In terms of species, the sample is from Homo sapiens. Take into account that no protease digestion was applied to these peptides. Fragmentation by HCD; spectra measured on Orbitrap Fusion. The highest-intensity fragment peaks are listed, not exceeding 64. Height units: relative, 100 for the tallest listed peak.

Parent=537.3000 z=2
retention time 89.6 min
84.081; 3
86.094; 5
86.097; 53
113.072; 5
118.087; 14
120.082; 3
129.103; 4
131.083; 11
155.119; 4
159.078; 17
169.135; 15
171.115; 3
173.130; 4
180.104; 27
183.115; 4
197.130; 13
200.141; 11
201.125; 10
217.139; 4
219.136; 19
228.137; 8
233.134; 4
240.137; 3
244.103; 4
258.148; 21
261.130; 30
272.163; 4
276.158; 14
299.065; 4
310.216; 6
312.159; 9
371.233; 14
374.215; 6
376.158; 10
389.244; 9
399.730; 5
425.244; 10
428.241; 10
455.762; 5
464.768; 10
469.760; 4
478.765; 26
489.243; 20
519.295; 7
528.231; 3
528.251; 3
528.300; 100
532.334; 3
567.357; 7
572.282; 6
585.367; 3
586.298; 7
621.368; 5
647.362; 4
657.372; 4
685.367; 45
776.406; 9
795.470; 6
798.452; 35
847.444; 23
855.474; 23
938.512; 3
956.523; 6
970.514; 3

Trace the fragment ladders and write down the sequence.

The 2+ precursor at m/z 537.3000 corresponds to a neutral mass of 1072.585 Da.

y ions read from the C-terminal end; the starting point is water plus a proton (19.018):
y1 118.087: +99.069 = V
y2 219.136: +101.049 = T
y3 276.158: +57.022 = G
y4 389.244: +113.086 = L/I
y6 585.367: +196.123 = tentatively P + V, order unknown
Spacing between the final y ion and MH+: 488.23 = a gap (residues unknown)

The b ladder begins at 1.007 (a proton) and is read from the N-terminus:
b2 261.130: +260.123 = tentatively L/I + M(+15.99), or P + Y, order unknown
b3 374.215: +113.085 = L/I
b4 489.243: +115.028 = D
b5 586.298: +97.055 = P
b6 685.367: +99.069 = V
b7 798.452: +113.085 = L/I
b8 855.474: +57.022 = G
b9 956.523: +101.049 = T
(MH+ - H2O) less the final b ion: 99.06 = V

The steps fix <260.123>LDPVLGTV, where a mass stands for residues that they leave open. Leu and Ile weigh the same, so both are written L.

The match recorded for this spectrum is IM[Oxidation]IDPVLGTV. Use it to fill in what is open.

- IM[Oxidation]: calculated 260.119, observed 260.123
Whole peptide: calculated 1072.584 Da, measured 1072.585.

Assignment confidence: 99%
Fragment assignments: {"118.087": "y_1", "219.136": "y_2", "276.158": "y_3", "389.244": "y_4", "585.367": "y_6", "261.130": "b_2", "374.215": "b_3", "489.243": "b_4", "586.298": "b_5", "685.367": "b_6", "798.452": "b_7", "855.474": "b_8", "956.523": "b_9", "201.125": "y_2-H2O", "258.148": "y_3-H2O", "371.233": "y_4-H2O", "567.357": "y_6-H2O", "795.470": "y_8-H2O", "197.130": "b_2-CH4SO", "310.216": "b_3-CH4SO", "425.244": "b_4-CH4SO", "621.368": "b_6-CH4SO", "938.512": "b_9-H2O", "233.134": "a_2", "657.372": "a_6", "528.300": "prec-H2O++", "131.083": "int. GT-CO", "159.078": "int. GT", "171.115": "int. LG", "272.163": "int. LGT", "312.159": "int. DPV", "376.158": "int. M[Oxidation]ID", "86.097": "imm. L/I"}
Further peaks fit a co-eluting peptide: NLAEDIMRL (2+, m/z 537.79): b_2 228.137, y_4 532.334, y_5 647.362, y_6 776.406, y_7 847.444